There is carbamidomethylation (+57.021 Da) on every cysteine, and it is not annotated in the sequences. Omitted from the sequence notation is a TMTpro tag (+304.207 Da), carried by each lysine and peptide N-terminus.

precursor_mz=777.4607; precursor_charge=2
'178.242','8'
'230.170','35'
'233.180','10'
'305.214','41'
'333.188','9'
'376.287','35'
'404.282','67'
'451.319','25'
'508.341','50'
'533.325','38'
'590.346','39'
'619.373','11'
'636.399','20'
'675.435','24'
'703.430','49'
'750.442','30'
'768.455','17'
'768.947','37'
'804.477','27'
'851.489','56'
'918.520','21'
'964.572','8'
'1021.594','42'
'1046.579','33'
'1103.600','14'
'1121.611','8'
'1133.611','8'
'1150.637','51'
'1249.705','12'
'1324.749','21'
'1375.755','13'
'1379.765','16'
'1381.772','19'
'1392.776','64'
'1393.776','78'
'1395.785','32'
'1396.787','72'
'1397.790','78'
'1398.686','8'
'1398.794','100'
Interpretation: VEGITNQGK [almost certain, 99%]
PTMs: only the fixed ones; Backbone bonds with an ion: 8 of 8; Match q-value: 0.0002; Protein's organism: Homo sapiens
What each peak is: y1 at 451.319, y2 at 508.341, y3 at 636.399, y4 at 750.442, y5 at 851.489, y6 at 964.572, y7 at 1021.594, y8 at 1150.637, b1 at 404.282, b2 at 533.325, b3 at 590.346, b4 at 703.430, b5 at 804.477, b6 at 918.520, b7 at 1046.579, b8 at 1103.600, y3-NH3 at 619.373, y8-NH3 at 1133.611, a1 at 376.287, a4 at 675.435, precursor-H2O^2 at 768.455, precursor-NH3^2 at 768.947, intact tag at 305.214

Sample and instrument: The sample under study is from Homo sapiens. enzyme=trypsin. Measured on Orbitrap Fusion Lumos (HCD).